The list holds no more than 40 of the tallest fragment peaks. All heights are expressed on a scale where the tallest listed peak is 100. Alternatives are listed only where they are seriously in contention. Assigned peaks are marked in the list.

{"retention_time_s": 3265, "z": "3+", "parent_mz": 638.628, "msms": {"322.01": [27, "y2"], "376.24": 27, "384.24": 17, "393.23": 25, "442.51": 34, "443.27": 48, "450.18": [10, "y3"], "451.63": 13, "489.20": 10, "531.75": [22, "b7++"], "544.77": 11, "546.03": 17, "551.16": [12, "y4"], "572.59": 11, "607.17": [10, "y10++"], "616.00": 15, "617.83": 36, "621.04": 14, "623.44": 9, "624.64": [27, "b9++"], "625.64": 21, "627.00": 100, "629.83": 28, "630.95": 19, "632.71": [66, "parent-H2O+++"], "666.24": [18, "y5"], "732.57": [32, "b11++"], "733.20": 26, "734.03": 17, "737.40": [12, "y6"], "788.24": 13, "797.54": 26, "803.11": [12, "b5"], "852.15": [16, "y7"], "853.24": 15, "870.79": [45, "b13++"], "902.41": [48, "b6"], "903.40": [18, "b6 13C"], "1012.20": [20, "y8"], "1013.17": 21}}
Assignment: (+229.16)-NC(+57.02)PTTVC(+57.02)DADTQFR
Certainty: 99%
Modifications: a TMT 6/10/11-plex tag on the N-terminus, carbamidomethylation on C2 and carbamidomethylation on C7; Molecular formula: C75[13C]4H125N22[15N]O28S2; Theoretical neutral mass: 1912.8610 Da; Share of listed intensity explained: 41%; Bonds covered: 10 of 13; Precursor neutral mass: 1912.862 Da

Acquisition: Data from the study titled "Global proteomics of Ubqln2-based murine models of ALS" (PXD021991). The study covers Homo sapiens and Mus musculus. Recorded for this sample: material: hippocampus; tmt channels: Ubqln2 knockout and wild type littermates mixed; method: TMT10-plex SPS-MS3, Orbitrap Fusion; fraction: 7. Cleavage enzyme: trypsin. Method used for fragmentation: CID. The fragment scans are low resolution (about ±0.5 m/z).